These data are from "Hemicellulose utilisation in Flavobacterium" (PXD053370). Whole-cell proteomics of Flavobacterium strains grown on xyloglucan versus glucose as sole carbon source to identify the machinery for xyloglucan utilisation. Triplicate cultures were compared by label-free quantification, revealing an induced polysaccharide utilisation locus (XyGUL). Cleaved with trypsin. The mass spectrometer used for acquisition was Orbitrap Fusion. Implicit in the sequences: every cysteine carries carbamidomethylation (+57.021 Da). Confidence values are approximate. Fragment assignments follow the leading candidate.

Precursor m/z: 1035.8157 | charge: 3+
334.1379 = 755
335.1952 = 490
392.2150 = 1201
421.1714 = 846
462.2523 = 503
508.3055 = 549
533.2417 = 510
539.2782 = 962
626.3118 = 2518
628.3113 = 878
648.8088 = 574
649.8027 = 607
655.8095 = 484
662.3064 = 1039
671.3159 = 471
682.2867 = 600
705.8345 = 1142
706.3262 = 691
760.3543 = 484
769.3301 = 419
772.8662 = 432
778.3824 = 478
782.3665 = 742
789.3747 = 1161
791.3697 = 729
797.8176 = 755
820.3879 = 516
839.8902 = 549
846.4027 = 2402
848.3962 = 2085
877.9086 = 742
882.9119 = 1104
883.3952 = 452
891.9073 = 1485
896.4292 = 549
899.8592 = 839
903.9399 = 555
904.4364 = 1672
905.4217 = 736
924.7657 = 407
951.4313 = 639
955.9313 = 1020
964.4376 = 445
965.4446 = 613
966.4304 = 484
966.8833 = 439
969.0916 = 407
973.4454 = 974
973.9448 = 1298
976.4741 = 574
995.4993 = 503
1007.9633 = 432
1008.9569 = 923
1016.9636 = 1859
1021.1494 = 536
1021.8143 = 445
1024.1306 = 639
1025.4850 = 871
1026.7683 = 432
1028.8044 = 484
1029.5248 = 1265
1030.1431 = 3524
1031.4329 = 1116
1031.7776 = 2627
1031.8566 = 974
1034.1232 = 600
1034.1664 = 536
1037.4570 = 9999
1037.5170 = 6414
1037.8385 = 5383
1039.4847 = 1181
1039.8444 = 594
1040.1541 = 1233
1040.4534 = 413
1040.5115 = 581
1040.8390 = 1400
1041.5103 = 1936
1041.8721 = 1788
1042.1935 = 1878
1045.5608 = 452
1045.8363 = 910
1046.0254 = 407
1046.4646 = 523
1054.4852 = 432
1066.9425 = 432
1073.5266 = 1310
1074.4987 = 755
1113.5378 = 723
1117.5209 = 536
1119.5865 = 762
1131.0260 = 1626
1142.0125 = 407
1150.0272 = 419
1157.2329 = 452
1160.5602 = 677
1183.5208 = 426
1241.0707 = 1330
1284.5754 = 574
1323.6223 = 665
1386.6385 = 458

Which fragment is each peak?
y3 +STK = 335.1952 | y4 +G = 392.2150 | y5 +F = 539.2782 | y6 +S = 626.3118 | y7 +Y = 789.3747 | y8 +G = 846.4027 | y11 +GGL = 1073.5266 | y12 +S = 1160.5602 | y13 +Y = 1323.6223 | y13(2+) = 662.3064 | y14(2+) +S = 705.8345 | y18(2+) = 905.4217 | y27(2+) = 1386.6385 | y27(3+) = 924.7657 | b3 +FEG = 334.1379 | b4 +S = 421.1714 | b11 = 1183.5208 | b12(2+) +I = 648.8088 | b15(2+) +GDL = 791.3697 | b16(2+) +N = 848.3962 | b17(2+) +S = 891.9073 | b18(2+) +Y = 973.4454 | b19(2+) +S = 1016.9636 | y18-18(2+) = 896.4292 | y21-17(2+) = 1054.4852 | b15-18(2+) = 782.3665 | b16-17(2+) = 839.8902 | b17-18(2+) = 882.9119 | b17-17(2+) = 883.3952 | b18-18(2+) = 964.4376 | b19-18(2+) = 1007.9633 | b23-18(2+) = 1150.0272 | precursor-17(3+) = 1030.1431 | b18(2+) M+1 = 973.9448

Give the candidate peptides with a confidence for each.
1. FEGSPYKN[Deamidated]GTTIGDLNSYSGGLGYSFGSTK [0.90]